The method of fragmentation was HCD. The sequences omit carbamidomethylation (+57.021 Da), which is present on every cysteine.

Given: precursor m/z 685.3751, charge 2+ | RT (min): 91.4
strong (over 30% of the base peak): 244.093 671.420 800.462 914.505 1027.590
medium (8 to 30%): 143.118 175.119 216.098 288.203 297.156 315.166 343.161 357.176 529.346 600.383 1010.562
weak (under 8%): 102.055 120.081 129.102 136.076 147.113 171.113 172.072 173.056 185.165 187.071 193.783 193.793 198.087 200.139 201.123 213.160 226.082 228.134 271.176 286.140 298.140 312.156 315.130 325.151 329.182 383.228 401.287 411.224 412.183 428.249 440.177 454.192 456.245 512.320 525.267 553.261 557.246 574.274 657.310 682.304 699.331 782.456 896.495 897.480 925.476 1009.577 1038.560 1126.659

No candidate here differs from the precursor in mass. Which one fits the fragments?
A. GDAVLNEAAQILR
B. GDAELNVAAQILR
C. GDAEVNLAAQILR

Selected: A, GDAVLNEAAQILR. Matches among the b and y ions: 15 for A, 10 for B and 10 for C.

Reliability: high, 99%
Marked peaks: imm E (102.055) | internal AV-CO (143.118) | internal AV (171.113) | b2 (173.056) | y1 (175.119) | internal VL-CO (185.165) | internal DA (187.071) | internal LN-CO (200.139) | internal VL (213.160) | a3 (216.098) | b3-H2O (226.082) | internal LN (228.134) | b3 (244.093) | y2-NH3 (271.176) | internal DAV (286.140) | y2 (288.203) | internal NEA (315.130) | a4 (315.166) | b4-H2O (325.151) | b4 (343.161) | internal LNE (357.176) | y3 (401.287) | a5 (428.249) | b5 (456.245) | y4-NH3 (512.320) | y4 (529.346) | b6-NH3 (553.261) | y5 (600.383) | y6 (671.420) | b7-NH3 (682.304) | b7 (699.331) | y7-H2O (782.456) | y7 (800.462) | y8-H2O (896.495) | y8-NH3 (897.480) | y8 (914.505) | y9-H2O (1009.577) | y9-NH3 (1010.562) | y9 (1027.590) | y10 (1126.659)